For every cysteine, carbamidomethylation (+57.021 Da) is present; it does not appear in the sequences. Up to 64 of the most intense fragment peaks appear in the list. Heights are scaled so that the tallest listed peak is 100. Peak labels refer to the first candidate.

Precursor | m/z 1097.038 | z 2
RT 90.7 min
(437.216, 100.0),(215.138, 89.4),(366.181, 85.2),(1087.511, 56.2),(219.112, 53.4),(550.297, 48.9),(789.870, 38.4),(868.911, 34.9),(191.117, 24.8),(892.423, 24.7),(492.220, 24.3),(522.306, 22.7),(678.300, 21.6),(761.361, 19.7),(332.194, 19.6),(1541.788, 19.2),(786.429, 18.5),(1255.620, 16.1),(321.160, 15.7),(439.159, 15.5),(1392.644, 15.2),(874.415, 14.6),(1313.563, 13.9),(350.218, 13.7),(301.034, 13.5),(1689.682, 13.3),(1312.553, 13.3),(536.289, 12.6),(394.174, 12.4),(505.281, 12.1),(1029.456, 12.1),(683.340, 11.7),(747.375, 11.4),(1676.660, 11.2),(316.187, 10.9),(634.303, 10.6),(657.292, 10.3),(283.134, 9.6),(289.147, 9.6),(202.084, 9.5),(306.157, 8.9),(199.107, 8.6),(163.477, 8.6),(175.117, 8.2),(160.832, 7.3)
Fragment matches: 437.216 -> b4; 215.138 -> y2; 366.181 -> b3; 1087.511 -> b10; 219.112 -> b2; 550.297 -> b5; 789.870 -> b15^2+; 191.117 -> a2; 492.220 -> PAHEG internal; 522.306 -> a5; 678.300 -> PAHEGW internal; 761.361 -> b14^2+; 332.194 -> FAI internal; 786.429 -> b7; 1255.620 -> b12; 439.159 -> HGED internal; 1392.644 -> b13; 350.218 -> IVH internal; 316.187 -> y3; 306.157 -> PAH internal; 199.107 -> TP internal
Peptide candidates: {"AFFAIVHGEDPAHEGWLTPV": 0.99}
Modifications: none
Intensity explained: 69%
Backbone bonds with an ion: 12 of 19
Organism: Nitrospira moscoviensis

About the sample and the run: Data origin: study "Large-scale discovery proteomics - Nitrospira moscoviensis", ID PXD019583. The sample analysed here came from Nitrospira moscoviensis. Conditions of this sample: run type: fraction series; strain: M-1; genome: NZ_CP011801.1; material: cells; medium: NOB mineral salts medium with nitrite; setting: membrane bioreactor, steady state; extract: soluble protein fraction, high pH reversed-phase fractionated; fraction: high pH fraction 6. Digestion was done with trypsin. Source instrument: Q Exactive.